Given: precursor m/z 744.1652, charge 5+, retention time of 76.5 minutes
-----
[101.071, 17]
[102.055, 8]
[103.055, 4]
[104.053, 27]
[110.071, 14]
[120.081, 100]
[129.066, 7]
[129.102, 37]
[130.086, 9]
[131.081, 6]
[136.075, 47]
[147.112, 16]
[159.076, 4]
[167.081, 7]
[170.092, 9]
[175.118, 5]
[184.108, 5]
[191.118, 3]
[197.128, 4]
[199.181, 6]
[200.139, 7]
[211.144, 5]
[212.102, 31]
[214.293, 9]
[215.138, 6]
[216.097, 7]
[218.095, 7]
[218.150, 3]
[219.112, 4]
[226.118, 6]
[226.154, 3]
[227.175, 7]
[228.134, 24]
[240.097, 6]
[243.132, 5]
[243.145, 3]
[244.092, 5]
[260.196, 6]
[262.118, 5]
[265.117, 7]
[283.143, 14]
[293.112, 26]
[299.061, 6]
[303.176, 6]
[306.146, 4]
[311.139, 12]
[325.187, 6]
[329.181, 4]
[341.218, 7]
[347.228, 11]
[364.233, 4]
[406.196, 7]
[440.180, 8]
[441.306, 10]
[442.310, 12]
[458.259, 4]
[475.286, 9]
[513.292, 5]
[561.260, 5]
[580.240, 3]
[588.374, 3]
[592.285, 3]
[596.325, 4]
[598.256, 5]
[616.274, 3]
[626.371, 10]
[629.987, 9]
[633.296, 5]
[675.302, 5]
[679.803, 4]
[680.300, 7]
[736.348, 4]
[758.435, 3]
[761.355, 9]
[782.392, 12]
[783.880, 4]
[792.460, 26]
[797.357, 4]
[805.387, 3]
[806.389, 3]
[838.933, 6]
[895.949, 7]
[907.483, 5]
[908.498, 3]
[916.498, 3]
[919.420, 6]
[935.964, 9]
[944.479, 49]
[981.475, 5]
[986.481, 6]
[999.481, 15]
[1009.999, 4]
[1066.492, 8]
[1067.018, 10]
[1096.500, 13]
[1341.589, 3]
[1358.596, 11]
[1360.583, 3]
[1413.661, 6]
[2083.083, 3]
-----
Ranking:
1. FNKDQQSAFYEILNMPNLNEEQRN[Deamidated]GFIQSLK: 98%
Modified residues: deamidation on N24
Chemical formula: C164H250N44O53S
Mass error: -1.2 ppm
Intensity explained: 74%
Backbone bonds with an ion: 21 of 30
From protein: Immunoglobulin G-binding protein A (spa, P38507)
Protein's organism: Staphylococcus aureus
Observed mass: 3715.790 Da
Assignments: 120.081 = immonium F | 944.479 = y16++ | 136.075 = immonium Y | 129.102 = y1-H2O | 212.102 = int. PN | 104.053 = immonium M | 792.460 = y7 | 293.112 = int. YE | 228.134 = int. LN | 101.071 = immonium Q | 147.112 = y1 | 283.143 = int. FY-CO | 782.392 = y13++ | 311.139 = int. FY | 1358.596 = b11 | 347.228 = y3 | 1067.018 = y18++ | 935.964 = y16-NH3++ | 475.286 = y4 | 629.987 = y16+++ | 130.086 = y1-NH3 | 761.355 = b6 | 1066.492 = b9 | 440.180 = int. FYE | 102.055 = immonium E | 341.218 = int. ILN | 200.139 = int. LN-CO | 227.175 = int. IL | 406.196 = int. YEI | 265.117 = int. YE-CO | 216.097 = int. QS | 895.949 = y15++ | 919.420 = b8 | 838.933 = y14++ | 215.138 = int. EI-CO | 199.181 = int. IL-CO | 260.196 = y2 | 325.187 = int. PNL | 131.081 = int. SA-CO | 262.118 = b2 | 184.108 = int. PN-CO | 244.092 = int. DQ | 907.483 = y8 | 243.132 = int. EI | 633.296 = b5 | 783.880 = b13-H2O++ | 736.348 = b12++ | 596.325 = y10++ | 679.803 = b11++ | 159.076 = int. SA | 219.112 = int. AF | 306.146 = int. SAF | 329.181 = int. IQS | 458.259 = y4-NH3 | 1009.999 = y17++ | 588.374 = y5 | 191.118 = int. AF-CO | 616.274 = b5-NH3 | 243.145 = int. NK

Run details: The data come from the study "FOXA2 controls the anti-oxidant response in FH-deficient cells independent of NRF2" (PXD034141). Taxon: Mus musculus. Experimental condition: strain: Fh1fl/fl cell line; material: cells; genotype: wild type (Fh1 floxed); time: 48 hours culture; extract: RIME immunoprecipitation, on-bead tryptic digest. Cleaved with trypsin. Data were collected with HCD fragmentation on Q Exactive HF.